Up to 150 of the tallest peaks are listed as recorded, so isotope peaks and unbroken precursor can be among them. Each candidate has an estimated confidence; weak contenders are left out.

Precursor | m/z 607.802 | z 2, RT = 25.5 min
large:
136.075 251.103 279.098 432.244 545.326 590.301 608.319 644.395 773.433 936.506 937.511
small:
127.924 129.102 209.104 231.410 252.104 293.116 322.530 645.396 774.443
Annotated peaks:
129.10  y1-H2O
136.08  Y immonium
251.10  a2
252.10  a2 isotope
279.10  b2
432.24  y4
545.33  y5
644.40  y6
645.40  y6 isotope
773.43  y7
774.44  y7 isotope
936.51  y8
937.51  y8 isotope
Putative peptide: DYYEVLGVEK, 0.99
Matched intensity: 75%
Bond coverage: 5 of 9
Organism: Eubacterium maltosivorans
Observed mass: 1213.589 Da

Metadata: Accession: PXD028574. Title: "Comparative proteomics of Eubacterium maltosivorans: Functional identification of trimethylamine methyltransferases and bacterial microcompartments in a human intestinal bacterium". Sample organism: Eubacterium maltosivorans. The proteins underwent trypsin digestion. Instrument: Orbitrap Exploris 480; fragmentation: HCD.